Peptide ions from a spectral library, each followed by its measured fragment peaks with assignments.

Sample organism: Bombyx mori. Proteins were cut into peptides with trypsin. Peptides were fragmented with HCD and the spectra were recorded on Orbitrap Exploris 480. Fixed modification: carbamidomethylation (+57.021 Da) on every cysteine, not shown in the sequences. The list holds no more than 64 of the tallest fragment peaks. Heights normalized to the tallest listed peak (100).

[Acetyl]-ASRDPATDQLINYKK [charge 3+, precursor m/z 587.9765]
1) (158.093 10)
2) (171.113 8)
3) (175.120 72)
4) (187.108 14)
5) (197.129 8)
6) (199.181 10)
7) (213.065 8)
8) (213.092 8)
9) (217.083 20) (TD internal)
10) (223.073 17)
11) (228.135 22) (IN internal)
12) (233.165 7)
13) (240.099 9)
14) (241.061 12)
15) (243.134 9)
16) (244.094 18) (DQ internal)
17) (244.165 11)
18) (250.119 15) (NY-CO internal)
19) (261.160 11)
20) (274.188 21)
21) (275.210 22) (y2)
22) (278.115 9) (NY internal)
23) (284.198 9)
24) (285.138 18) (b5^2+)
25) (287.136 14)
26) (288.205 12)
27) (292.167 24) (YK internal)
28) (308.162 8)
29) (341.220 55) (LIN internal)
30) (342.145 9)
31) (345.141 8) (TDQ internal)
32) (357.182 12)
33) (362.177 9) (b7-H2O^2+)
34) (369.125 17)
35) (400.223 15)
36) (406.210 8) (NYK internal)
37) (428.203 10)
38) (438.273 19) (y3)
39) (444.769 11)
40) (445.263 13) (y7-NH3^2+)
41) (472.216 100) (b4)
42) (509.312 11)
43) (535.287 8) (y4-NH3)
44) (552.318 49) (y4)
45) (559.305 16)
46) (569.268 44) (b5)
47) (570.321 23)
48) (612.312 29) (a6)
49) (640.307 98) (b6)
50) (665.401 61) (y5)
51) (697.333 9)
52) (723.341 17) (b7-H2O)
53) (741.355 30) (b7)
54) (743.334 7)
55) (778.485 37) (y6)
56) (808.459 24)
57) (822.362 9)
58) (856.382 64) (b8)
59) (889.518 19) (y7-NH3)
60) (906.549 10) (y7)
61) (984.443 46) (b9)
62) (1021.570 13) (y8)
63) (1069.540 8)
64) (1097.526 12) (b10)
Confidence in the match: 99%

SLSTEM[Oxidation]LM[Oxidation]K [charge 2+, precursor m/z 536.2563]
1) (116.071 2)
2) (119.082 5)
3) (120.081 7)
4) (126.092 5)
5) (128.107 3)
6) (129.103 29) (y1-H2O)
7) (130.087 7) (y1-NH3)
8) (136.076 16)
9) (147.113 12) (y1)
10) (158.092 3)
11) (161.092 3)
12) (171.113 3)
13) (173.129 100) (a2)
14) (175.119 15)
15) (189.087 3)
16) (193.097 7)
17) (195.076 3)
18) (200.140 3)
19) (201.124 20) (b2)
20) (207.113 6)
21) (221.092 4)
22) (226.083 3)
23) (230.114 4)
24) (232.141 6)
25) (244.094 3)
26) (272.172 7)
27) (294.147 5) (y2)
28) (294.182 12)
29) (391.161 3)
30) (407.235 3) (y3)
31) (448.242 5)
32) (472.253 5)
33) (490.272 4) (y4-CH4SO)
34) (512.294 3)
35) (519.257 8)
36) (520.242 10)
37) (527.753 5)
38) (554.270 3) (y4)
39) (560.322 5)
40) (561.237 3)
41) (586.372 3)
42) (619.317 5) (y5-CH4SO)
43) (625.241 3)
44) (659.386 4)
45) (683.312 4) (y5)
46) (690.284 4)
47) (697.389 3)
48) (707.333 3)
49) (714.431 4)
50) (720.363 6) (y6-CH4SO)
51) (743.396 12)
52) (754.285 3)
53) (772.478 5)
54) (784.359 5) (y6)
55) (789.372 4)
56) (807.393 31) (y7-CH4SO)
57) (835.396 3)
58) (838.363 3)
59) (843.470 11)
60) (853.374 2) (y7-H2O)
61) (871.389 15) (y7)
62) (895.478 13)
63) (900.531 3)
64) (1001.442 3)
Confidence in the match: 99%

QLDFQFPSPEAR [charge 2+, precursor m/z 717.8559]
1) (159.092 7)
2) (169.134 5)
3) (173.129 4)
4) (175.119 21) (y1)
5) (183.150 4)
6) (187.144 13)
7) (196.145 15)
8) (197.129 22)
9) (199.108 9) (PE-CO internal)
10) (201.125 4)
11) (214.156 31) (a2)
12) (215.137 4)
13) (223.108 4)
14) (224.140 7) (b2-H2O)
15) (225.123 10) (b2-NH3)
16) (227.103 11) (PE internal)
17) (235.109 9) (DF-CO internal)
18) (242.151 11) (b2)
19) (246.157 20) (y2)
20) (263.104 6) (DF internal)
21) (271.129 8)
22) (276.135 14) (FQ internal)
23) (284.125 11)
24) (289.163 6)
25) (339.166 14) (b3-H2O)
26) (340.151 14) (b3-NH3)
27) (357.177 10) (b3)
28) (369.216 7)
29) (391.160 6) (DFQ internal)
30) (397.210 8)
31) (418.199 4)
32) (455.228 6) (y4-NH3)
33) (459.225 11)
34) (472.253 11) (y4)
35) (486.235 6) (b4-H2O)
36) (487.222 9) (b4-NH3)
37) (504.247 7) (b4)
38) (559.286 7) (y5)
39) (611.846 8)
40) (614.296 8) (b5-H2O)
41) (615.285 5) (b5-NH3)
42) (639.316 5) (y6-NH3)
43) (642.359 24)
44) (656.338 100) (y6)
45) (660.383 8)
46) (700.335 4)
47) (708.852 15) (p-H2O^2+)
48) (713.396 25)
49) (761.366 5) (b6-H2O)
50) (775.362 5)
51) (776.363 6)
52) (803.408 49) (y7)
53) (826.481 23)
54) (847.402 4)
55) (914.441 10) (y8-NH3)
56) (917.436 5)
57) (918.439 8)
58) (931.466 24) (y8)
59) (939.569 4)
60) (996.588 20)
61) (1078.534 18) (y9)
62) (1125.632 9)
63) (1193.563 34) (y10)
64) (1222.682 15)
Confidence in the match: 99%